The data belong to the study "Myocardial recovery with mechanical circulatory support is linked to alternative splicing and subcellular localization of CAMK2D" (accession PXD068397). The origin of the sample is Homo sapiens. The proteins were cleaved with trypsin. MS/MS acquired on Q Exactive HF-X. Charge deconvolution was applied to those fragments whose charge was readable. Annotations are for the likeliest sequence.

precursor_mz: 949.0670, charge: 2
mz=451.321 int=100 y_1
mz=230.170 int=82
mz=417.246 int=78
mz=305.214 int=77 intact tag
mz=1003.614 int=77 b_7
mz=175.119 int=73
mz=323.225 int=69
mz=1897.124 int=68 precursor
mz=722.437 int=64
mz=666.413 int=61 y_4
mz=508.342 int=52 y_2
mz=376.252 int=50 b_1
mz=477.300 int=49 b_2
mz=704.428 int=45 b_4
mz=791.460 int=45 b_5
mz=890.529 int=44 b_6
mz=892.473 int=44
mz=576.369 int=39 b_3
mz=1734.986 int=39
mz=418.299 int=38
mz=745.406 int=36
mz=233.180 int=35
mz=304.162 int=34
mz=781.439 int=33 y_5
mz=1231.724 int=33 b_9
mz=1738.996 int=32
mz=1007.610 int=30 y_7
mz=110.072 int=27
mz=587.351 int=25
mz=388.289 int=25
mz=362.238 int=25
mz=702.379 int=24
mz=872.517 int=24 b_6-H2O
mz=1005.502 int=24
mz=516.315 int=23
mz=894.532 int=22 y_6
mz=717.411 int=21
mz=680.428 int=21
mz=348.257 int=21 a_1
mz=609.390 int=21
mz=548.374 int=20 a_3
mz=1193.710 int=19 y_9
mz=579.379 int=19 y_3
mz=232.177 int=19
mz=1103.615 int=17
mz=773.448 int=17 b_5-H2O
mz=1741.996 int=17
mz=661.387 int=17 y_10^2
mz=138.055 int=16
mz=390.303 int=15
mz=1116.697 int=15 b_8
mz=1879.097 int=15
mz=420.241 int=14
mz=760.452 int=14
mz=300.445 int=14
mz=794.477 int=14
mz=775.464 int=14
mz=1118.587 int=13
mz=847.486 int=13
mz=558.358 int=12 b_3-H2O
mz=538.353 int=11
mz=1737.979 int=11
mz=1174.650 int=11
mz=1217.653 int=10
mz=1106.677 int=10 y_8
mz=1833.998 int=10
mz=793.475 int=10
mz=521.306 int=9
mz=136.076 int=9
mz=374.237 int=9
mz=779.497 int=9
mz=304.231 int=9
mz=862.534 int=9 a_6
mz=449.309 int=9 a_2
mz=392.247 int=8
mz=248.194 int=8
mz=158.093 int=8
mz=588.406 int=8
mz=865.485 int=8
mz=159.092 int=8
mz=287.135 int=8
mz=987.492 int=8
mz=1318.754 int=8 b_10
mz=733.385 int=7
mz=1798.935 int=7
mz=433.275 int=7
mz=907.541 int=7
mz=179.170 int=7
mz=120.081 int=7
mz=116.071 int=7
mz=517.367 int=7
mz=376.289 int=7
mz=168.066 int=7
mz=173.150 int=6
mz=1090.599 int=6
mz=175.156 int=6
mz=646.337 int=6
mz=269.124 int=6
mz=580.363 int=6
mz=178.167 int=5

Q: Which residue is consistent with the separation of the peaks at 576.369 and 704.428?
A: The separation is 128.059, consistent with glutamine (Q) at residue mass 128.059.

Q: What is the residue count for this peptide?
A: Number of residues: 13.

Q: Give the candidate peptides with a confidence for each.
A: [TMTpro]-ATVQSVLLDSAGK[TMTpro]
Certainty: firm, 99%
Other possibilities: n/a

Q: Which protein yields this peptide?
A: All-trans-retinol 13,14-reductase (RETSAT, Q6NUM9), residues 318 to 330.